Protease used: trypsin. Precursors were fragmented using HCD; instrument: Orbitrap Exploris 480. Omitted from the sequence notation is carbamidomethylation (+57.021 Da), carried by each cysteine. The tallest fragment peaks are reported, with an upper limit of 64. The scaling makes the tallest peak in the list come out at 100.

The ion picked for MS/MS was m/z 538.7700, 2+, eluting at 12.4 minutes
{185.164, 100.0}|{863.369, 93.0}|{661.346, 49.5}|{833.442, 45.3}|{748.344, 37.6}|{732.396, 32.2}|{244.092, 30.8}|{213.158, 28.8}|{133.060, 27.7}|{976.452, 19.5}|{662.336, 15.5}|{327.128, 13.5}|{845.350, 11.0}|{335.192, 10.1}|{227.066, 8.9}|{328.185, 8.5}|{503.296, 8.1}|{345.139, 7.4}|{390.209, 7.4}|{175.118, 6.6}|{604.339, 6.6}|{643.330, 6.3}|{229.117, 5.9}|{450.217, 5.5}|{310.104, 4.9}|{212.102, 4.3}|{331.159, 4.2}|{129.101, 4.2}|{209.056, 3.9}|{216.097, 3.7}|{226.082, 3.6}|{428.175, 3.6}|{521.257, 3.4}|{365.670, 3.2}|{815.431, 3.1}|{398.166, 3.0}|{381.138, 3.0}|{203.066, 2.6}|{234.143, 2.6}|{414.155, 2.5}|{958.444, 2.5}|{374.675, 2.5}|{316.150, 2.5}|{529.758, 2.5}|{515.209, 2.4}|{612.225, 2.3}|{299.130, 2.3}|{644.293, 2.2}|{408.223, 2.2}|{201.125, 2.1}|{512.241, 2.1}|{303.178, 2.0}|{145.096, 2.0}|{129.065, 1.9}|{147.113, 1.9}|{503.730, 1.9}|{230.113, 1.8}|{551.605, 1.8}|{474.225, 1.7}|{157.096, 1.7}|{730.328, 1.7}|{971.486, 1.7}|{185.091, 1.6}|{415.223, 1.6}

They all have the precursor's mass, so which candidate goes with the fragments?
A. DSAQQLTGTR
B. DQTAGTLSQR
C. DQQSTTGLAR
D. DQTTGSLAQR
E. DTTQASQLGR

Candidate B. In terms of matched b and y ions, the counts are 2 for A, 9 for B, 3 for C, 6 for D and 1 for E.

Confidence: confident, 99%
Interpreted peaks: {"833.442": "y8", "732.396": "y7", "244.092": "b2", "327.128": "b3-H2O", "227.066": "b2-NH3", "503.296": "y4", "345.139": "b3", "390.209": "y3", "175.118": "y1", "604.339": "y5", "212.102": "int. TAG-H2O", "331.159": "int. TAGT", "216.097": "a2", "226.082": "b2-H2O", "815.431": "y8-H2O", "398.166": "b4-H2O", "529.758": "parent-H2O++", "408.223": "y8-H2O++", "303.178": "y2", "230.113": "int. TAG"}